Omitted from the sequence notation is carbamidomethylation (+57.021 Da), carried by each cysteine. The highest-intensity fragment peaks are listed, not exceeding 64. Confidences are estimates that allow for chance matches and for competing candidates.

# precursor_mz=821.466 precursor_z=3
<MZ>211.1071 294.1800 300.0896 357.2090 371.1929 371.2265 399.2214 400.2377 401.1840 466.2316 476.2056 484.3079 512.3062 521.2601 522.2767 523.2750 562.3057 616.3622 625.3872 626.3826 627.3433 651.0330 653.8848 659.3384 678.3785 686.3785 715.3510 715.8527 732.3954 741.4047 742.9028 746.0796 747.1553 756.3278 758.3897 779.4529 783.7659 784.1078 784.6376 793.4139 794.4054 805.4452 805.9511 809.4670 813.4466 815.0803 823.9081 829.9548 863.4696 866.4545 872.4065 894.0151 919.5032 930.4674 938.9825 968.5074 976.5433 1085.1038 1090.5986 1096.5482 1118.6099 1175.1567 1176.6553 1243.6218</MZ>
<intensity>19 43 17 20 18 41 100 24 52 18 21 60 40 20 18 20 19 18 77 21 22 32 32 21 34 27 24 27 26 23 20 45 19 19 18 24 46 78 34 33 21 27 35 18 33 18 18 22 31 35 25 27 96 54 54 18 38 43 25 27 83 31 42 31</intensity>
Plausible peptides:
- ILGDLILDKPEVLIHDGVLDFK | 99%
Monoisotopic mass: 2461.3832 Da
Intensity explained: 48%
Neutral mass: 2461.376 Da
Interpreted peaks:
  294.1800 y(2)+
  357.2090 internal-LDK
  371.2265 a(4)+
  399.2214 b(4)+
  484.3079 a(5)+
  512.3062 b(5)+
  522.2767 y(9)++
  625.3872 b(6)+
  653.8848 b(12)++
  678.3785 y(6)+
  732.3954 y(13)-H2O++
  741.4047 y(13)++
  746.0796 y(20)+++
  783.7659 y(21)+++
  793.4139 y(7)+
  805.4452 y(14)++
  805.9511 y(14)++ 13C
  919.5032 y(16)++
  930.4674 y(8)+
  1085.1038 b(20)++
  1118.6099 y(20)++
  1175.1567 y(21)++

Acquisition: organism=Flavobacterium sp. F52. Cleavage enzyme: trypsin. Instrument of acquisition: Orbitrap Fusion.